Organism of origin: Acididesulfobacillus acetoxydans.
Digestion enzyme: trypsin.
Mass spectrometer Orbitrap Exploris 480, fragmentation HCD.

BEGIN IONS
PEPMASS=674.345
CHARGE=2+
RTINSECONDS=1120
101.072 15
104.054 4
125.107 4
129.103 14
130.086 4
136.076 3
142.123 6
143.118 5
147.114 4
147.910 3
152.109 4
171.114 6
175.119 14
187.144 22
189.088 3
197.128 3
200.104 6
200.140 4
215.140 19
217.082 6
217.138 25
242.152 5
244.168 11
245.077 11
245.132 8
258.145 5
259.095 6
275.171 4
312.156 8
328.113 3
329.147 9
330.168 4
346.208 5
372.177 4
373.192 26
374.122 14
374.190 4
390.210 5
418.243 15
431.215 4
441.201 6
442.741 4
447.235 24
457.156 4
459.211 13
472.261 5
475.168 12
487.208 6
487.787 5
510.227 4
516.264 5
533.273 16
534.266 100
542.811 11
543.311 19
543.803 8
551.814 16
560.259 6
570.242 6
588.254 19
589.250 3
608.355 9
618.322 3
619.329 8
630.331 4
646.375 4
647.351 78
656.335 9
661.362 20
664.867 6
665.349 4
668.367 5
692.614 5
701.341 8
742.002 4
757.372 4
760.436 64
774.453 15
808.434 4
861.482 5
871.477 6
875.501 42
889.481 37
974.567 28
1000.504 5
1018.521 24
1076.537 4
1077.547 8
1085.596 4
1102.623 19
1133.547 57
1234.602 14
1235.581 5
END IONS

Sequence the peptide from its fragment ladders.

The precursor has m/z 674.345 and charge 2+, which gives a neutral mass of 1346.675 Da.

y ions read from the C-terminal end; the starting point is water plus a proton (19.018):
y1 175.119: +156.101 = R
y3 390.210: +215.091 = a gap consistent with N + T, or Q + S
y4 447.235: +57.025 = G
y5 534.266: +87.031 = S
y6 647.351: +113.085 = L/I
y7 760.436: +113.085 = L/I
y8 889.481: +129.045 = E
y9 1018.521: +129.040 = E
y10 1133.547: +115.026 = D
y11 1234.602: +101.055 = T
MH+ exceeds the last y ion by 113.08, corresponding to L/I

With a proton (1.007) as the starting point, the b ladder from the N-terminus reads:
b2 215.140: +214.133 = a gap consistent with L/I + T
b3 330.168: +115.028 = D
b4 459.211: +129.043 = E
b5 588.254: +129.043 = E
b6 701.341: +113.087 = L/I

Putting the steps together: LTDEELLSG(215.091 Da)R. This is not a full sequence. I and L are not distinguished.

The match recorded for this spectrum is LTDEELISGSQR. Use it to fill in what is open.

The gap of 215.091 is SQ, calculated 215.091.
The whole peptide comes to 1346.668 Da, against 1346.675 measured.

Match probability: 0.99
Peak labels:
mz,ion
175.119,y1
390.210,y3
447.235,y4
534.266,y5
647.351,y6
760.436,y7
889.481,y8
1018.521,y9
1133.547,y10
1234.602,y11
215.140,b2
330.168,b3
459.211,b4
588.254,b5
701.341,b6
1000.504,y9-18
197.128,b2-18
312.156,b3-18
441.201,b4-18
570.242,b5-18
187.144,a2
431.215,a4
560.259,a5
189.088,int(TD-28)
217.082,int(TD)
245.077,int(DE)
258.145,int(ISG)
259.095,int(EE)
372.177,int(EEL)
374.122,int(DEE)
475.168,int(TDEE)
487.208,int(DEEL)
101.072,immonium Q